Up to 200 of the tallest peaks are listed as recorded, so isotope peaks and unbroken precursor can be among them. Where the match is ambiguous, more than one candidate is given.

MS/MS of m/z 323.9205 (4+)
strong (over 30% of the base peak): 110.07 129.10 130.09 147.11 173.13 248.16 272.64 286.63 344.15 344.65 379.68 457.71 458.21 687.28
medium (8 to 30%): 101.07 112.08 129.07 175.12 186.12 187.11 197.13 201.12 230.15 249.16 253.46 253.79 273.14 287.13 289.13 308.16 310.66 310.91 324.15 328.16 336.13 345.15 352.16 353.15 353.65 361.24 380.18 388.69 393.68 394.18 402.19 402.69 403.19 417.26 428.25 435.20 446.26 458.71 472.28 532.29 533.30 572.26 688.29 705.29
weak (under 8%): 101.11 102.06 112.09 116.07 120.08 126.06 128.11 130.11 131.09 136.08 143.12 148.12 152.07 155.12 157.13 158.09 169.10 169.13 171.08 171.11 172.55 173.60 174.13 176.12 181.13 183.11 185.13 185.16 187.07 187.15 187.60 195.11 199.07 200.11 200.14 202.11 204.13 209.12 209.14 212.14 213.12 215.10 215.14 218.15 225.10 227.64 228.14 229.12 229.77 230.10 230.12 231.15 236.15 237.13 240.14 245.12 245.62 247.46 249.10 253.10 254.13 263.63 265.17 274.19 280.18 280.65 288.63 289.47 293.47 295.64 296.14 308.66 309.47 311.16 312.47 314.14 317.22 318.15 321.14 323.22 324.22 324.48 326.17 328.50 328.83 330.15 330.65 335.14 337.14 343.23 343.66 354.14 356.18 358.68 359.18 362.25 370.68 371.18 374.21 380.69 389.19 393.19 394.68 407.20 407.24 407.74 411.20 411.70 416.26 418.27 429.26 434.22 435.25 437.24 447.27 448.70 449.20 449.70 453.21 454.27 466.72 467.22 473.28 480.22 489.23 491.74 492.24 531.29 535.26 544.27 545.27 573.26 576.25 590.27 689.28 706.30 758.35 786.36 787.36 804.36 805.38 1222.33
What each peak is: imm. Q (101.07) | imm. K (101.11) | a1 (102.06) | imm. H (110.07) | y2-NH3++ (116.07) | y1-H2O (129.10) | y1-NH3 (130.09) | y1-H2O isotope (130.11) | y1-NH3 isotope (131.09) | y1 (147.11) | y1 isotope (148.12) | y3++ (181.13) | int(DV-CO) (187.11) | int(IT-CO) (187.15) | int(IT-H2O) (197.13) | b2-H2O (199.07) | int(VQ-CO) (200.14) | int(HV-CO) (209.14) | int(DV) (215.10) | int(IT) (215.14) | int(SH) (225.10) | int(VQ) (228.14) | y2-H2O (230.15) | y2-H2O isotope (231.15) | y4-H2O++ (236.15) | int(HV) (237.13) | y2 (248.16) | y2 isotope (249.16) | int(HD) (253.10) | b5-H2O++ (286.63) | b5-H2O++ isotope (287.13) | b5++ (295.64) | b3-H2O (336.13) | b3-H2O isotope (337.14) | y3-H2O (343.23) | b6-H2O++ (344.15) | b6-H2O++ isotope (344.65) | b6-H2O++ 2nd isotope (345.15) | int(VHD) (352.16) | b6++ (353.15) | b6++ isotope (353.65) | b3 (354.14) | y3 (361.24) | y3 isotope (362.25) | b7-H2O++ (393.68) | b7-H2O++ isotope (394.18) | b7-H2O++ 2nd isotope (394.68) | b7++ (402.69) | b7++ isotope (403.19) | b4-H2O (435.20) | b4 (453.21) | b8-H2O++ (457.71) | b8-H2O++ isotope (458.21) | b8-H2O++ 2nd isotope (458.71) | b8++ (466.72) | b8++ isotope (467.22) | y4-NH3 (472.28) | y4-NH3 isotope (473.28) | int(HDVQ) (480.22) | int(HVHD) (489.23) | b5-H2O (572.26) | b5-H2O isotope (573.26) | b5 (590.27) | b6-H2O (687.28) | b6-H2O isotope (688.29) | b6-H2O 2nd isotope (689.28) | b6 (705.29) | b6 isotope (706.30) | b7-H2O (786.36) | b7-H2O isotope (787.36) | b7 (804.36)
Leading candidate: ESHVHDVQITK - 0.99
Modified residues: none
Calculated mass: 1291.6521 Da
Error: +0.6 ppm
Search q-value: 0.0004
Protein's organism: Burkholderia thailandensis
Observed mass: 1291.653 Da
Order not fixed by the main ion series: E1-H3

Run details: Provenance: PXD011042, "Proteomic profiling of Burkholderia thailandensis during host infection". The study covers Homo sapiens and Burkholderia thailandensis. The study applies BONCAT labelling (azidonorleucine incorporated through an engineered methionyl-tRNA synthetase, then biotin click chemistry and streptavidin enrichment) to Burkholderia thailandensis. It profiles the bacterial proteome during infection of A549 human lung epithelial cells and compares it with bacterial monoculture in LB. Input lysates and enriched eluates were analysed, with three biological replicates per condition for the quantitative comparison. Sample conditions: extract: total lysate (input); fraction: gel band 10. Enzyme used for proteolysis: trypsin. Instrument used: Q Exactive.